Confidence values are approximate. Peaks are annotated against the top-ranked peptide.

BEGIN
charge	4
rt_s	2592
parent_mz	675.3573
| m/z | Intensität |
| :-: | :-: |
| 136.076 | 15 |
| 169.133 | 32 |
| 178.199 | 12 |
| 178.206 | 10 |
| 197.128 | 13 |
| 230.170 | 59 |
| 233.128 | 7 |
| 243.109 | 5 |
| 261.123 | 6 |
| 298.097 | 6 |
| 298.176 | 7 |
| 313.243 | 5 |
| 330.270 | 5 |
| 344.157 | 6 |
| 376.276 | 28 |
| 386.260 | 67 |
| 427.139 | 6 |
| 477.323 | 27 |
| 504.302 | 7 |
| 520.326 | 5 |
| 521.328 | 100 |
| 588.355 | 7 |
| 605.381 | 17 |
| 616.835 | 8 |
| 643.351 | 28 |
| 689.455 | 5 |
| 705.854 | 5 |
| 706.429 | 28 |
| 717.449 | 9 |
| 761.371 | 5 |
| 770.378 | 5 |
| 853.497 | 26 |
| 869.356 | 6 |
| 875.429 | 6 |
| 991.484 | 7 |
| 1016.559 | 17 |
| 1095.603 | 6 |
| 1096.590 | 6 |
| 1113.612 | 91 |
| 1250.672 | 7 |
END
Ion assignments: 376.276: y1 +K(+229.16); 477.323: y2 +T; 605.381: y3 +Q; 706.429: y4 +T; 853.497: y5 +F; 1016.559: y6 +Y; 1113.612: y7 +P; 1250.672: y8 +H; 705.854: y9^2 +C(+57.02); 770.378: y10^2 +E; 991.484: y14^2; 521.328: b2 +YK(+229.16); 717.449: b4 +PV; 588.355: y3-NH3; 1095.603: y7-H2O; 1096.590: y7-NH3; 616.835: y8-H2O^2; 761.371: y10-H2O^2; 875.429: y12-NH3^2; 504.302: b2-NH3; 689.455: a4; 169.133: int. PV-CO; 197.128: int. PV; 233.128: int. PY-CO; 243.109: int. NQ; 261.123: int. PY; 298.097: int. C(+57.02)H; 298.176: int. PVT; 344.157: int. TNQ; 427.139: int. EC(+57.02)H; 136.076: Y immonium; 230.170: cleaved tag
Interpretation: YK(+229.16)PVTNQVEC(+57.02)HPYFTQTK(+229.16)
Conf.: 0.99
Mods: a TMT 6/10/11-plex tag on K2, carbamidomethylation on C10 and a TMT 6/10/11-plex tag on K18
Monoisotopic mass: 2697.3991 Da
Explained intensity: 81%
Bonds covered: 12 of 17
Protein match: Aldo-keto reductase family 1 member D1 (Akr1d1, Q8VCX1)
Position in protein: 186-203
Species: Mus musculus
Neutral mass: 2697.400 Da

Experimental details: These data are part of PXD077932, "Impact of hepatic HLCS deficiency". The sample is from Mus musculus. Sample details: run type: fraction series; material: liver; genotype: Hlcs floxed; time: 24 h fasted; tmt mix: eGFP-injected control and iCre-injected Hlcs liver knockout; fraction: 4. Proteins were cut into peptides with trypsin. Spectra were acquired by HCD fragmentation; the instrument was Orbitrap Fusion Lumos.